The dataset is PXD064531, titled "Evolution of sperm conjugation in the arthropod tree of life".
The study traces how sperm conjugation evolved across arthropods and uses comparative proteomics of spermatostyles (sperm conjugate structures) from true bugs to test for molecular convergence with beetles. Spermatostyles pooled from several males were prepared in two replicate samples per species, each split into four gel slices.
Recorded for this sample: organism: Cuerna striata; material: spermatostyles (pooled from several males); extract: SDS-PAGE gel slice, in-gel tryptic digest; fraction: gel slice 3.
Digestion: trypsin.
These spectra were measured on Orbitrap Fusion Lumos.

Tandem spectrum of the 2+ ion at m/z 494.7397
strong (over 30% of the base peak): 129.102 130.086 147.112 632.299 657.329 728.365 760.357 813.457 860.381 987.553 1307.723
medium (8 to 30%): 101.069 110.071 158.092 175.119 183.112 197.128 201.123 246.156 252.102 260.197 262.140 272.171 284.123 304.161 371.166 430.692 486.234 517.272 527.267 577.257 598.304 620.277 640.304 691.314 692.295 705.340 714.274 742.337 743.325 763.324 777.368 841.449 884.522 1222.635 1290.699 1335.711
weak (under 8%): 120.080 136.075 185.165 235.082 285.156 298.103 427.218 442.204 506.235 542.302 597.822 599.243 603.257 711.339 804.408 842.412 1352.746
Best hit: KPADWEDK (0.99)
PTMs: none; Molecular formula: C44H65N11O15; Precursor error: -1.3 ppm; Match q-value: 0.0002; Protein: Calreticulin (g.21893, A0A1B6H4I9); Location: 263-270
Peaks accounted for:
- 147.11: y_1
- 262.14: y_2
- 577.26: y_4
- 692.30: y_5
- 763.32: y_6
- 860.38: y_7
- 430.69: y_7++
- 598.30: b_5
- 129.10: y_1-H2O
- 130.09: y_1-NH3
- 486.23: precursor-NH3++